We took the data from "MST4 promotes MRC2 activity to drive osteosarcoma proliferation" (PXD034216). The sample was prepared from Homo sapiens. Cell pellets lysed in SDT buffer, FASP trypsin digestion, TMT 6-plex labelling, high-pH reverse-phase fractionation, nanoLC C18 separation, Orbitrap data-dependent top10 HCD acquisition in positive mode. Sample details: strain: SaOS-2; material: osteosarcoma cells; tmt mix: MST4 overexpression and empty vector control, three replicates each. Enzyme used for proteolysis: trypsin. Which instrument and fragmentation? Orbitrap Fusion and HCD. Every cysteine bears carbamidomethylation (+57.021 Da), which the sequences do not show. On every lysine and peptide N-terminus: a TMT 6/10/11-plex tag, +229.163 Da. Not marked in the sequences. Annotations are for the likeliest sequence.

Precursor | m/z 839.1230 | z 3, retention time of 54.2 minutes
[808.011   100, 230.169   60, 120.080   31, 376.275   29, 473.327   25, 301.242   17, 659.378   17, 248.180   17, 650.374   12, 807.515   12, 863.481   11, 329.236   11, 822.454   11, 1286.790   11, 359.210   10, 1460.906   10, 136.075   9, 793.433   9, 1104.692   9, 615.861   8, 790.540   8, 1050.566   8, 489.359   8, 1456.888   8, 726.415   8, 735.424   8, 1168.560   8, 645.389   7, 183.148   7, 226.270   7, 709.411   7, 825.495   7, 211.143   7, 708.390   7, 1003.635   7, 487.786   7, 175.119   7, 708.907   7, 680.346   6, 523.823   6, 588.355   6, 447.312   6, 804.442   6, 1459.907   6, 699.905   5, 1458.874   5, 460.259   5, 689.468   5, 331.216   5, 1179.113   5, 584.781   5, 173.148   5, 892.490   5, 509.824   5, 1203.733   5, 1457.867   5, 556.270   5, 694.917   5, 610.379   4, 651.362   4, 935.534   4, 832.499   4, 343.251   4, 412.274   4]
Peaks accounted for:
376.275 → y1
863.481 → y5
359.210 → b1
460.259 → b2
680.346 → b4
793.433 → b5
892.490 → b6
331.216 → a1
120.080 → imm F
136.075 → imm Y
230.169 → intact tag
Leading candidate: ETYGLVETFNLRPNEFK
Estimated probability: 0.90
Modifications: only the fixed ones; Chemical formula: C110[13C]8H181N25[15N]2O33; Precursor error: -2.1 ppm; Share of listed intensity explained: 27%; Bond coverage: 7 of 16; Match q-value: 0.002; Order taken from the database: Y3-G4, E7-R12, P13-F16